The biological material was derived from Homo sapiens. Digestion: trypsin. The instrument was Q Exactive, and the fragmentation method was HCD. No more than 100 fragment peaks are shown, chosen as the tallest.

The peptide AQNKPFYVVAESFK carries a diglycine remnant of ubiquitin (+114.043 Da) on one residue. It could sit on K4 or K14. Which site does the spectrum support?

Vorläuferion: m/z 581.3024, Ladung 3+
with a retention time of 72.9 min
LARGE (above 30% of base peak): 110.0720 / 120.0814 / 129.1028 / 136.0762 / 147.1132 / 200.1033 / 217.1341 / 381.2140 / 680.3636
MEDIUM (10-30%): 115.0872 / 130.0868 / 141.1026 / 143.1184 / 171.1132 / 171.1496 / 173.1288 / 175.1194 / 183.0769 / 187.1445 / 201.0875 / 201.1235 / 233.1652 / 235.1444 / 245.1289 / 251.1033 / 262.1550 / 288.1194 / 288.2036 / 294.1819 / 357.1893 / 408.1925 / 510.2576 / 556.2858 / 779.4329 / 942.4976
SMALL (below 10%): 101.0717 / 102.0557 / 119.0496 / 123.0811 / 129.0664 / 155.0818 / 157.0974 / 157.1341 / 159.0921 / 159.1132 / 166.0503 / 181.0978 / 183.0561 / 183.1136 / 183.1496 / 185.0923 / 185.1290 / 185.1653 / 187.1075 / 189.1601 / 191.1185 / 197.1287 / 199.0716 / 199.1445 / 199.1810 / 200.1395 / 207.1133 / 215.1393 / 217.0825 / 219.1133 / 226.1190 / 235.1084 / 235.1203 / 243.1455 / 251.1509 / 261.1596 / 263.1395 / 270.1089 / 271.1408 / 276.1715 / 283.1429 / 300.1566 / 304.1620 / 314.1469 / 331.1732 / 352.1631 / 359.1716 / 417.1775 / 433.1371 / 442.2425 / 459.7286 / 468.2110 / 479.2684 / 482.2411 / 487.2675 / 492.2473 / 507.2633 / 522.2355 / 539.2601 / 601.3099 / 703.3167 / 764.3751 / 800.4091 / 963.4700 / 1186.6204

y1 at 147.1132, y3 at 381.2140 and y6 at 680.3636 can be matched with the modification on K4, but not with it on K14. The location is K4: AQNK[GG]PFYVVAESFK.

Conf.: firm, 99%
Fragment matches:
  101.0717 immonium Q
  102.0557 immonium E
  120.0814 immonium F
  129.1028 y1-H2O
  130.0868 y1-NH3
  136.0762 immonium Y
  143.1184 internal VA-CO
  147.1132 y1
  171.1132 internal VA
  171.1496 internal VV-CO
  183.0769 b2-NH3
  199.0716 internal ES-H2O
  199.1445 internal VV
  200.1033 b2
  201.0875 internal AE
  207.1133 internal SF-CO
  217.0825 internal ES
  217.1341 internal PF-CO
  235.1084 internal SF
  235.1444 internal YV-CO
  245.1289 internal PF
  263.1395 internal YV
  270.1089 internal AES-H2O
  276.1715 y2-H2O
  288.1194 internal AES
  294.1819 y2
  300.1566 internal VAE
  314.1469 b3
  357.1893 internal NK[GG]
  381.2140 y3
  408.1925 internal PFY
  482.2411 b7²⁺
  487.2675 internal K[GG]PF
  492.2473 y4-H2O
  507.2633 internal PFYV
  510.2576 y4
  539.2601 b4-NH3
  556.2858 b4
  601.3099 internal NK[GG]PF
  680.3636 y6
  779.4329 y7
  800.4091 b6
  942.4976 y8
  963.4700 b7
  1186.6204 y10